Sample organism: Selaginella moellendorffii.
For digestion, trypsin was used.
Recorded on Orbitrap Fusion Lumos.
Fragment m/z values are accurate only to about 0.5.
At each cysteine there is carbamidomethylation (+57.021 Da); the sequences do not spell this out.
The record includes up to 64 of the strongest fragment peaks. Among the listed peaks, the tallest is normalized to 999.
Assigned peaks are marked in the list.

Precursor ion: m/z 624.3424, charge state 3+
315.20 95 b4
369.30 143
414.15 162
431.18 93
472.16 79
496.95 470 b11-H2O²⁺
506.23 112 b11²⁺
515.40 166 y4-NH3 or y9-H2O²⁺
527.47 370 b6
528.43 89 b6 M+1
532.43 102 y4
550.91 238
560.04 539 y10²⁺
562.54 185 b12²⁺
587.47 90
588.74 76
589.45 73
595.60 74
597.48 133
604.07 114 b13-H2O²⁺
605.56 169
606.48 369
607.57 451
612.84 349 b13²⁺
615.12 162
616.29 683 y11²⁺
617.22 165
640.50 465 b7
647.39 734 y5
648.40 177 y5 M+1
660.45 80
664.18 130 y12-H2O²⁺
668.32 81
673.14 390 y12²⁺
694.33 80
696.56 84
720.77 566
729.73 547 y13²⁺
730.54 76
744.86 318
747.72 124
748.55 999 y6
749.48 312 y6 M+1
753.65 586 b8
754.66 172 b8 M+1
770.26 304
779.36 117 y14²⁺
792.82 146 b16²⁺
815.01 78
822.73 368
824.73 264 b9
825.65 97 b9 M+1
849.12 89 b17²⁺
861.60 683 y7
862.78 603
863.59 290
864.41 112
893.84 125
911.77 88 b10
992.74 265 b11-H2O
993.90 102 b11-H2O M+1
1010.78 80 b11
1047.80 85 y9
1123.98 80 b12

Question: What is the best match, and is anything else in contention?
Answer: GADAVLLIASVLTDDELR
Match confidence: very strong

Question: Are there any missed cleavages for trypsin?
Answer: Count: 0.

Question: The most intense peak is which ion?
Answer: The peak at m/z 748.55 is assigned to y6, which represents the last 6 residues (TDDELR), charge 1+.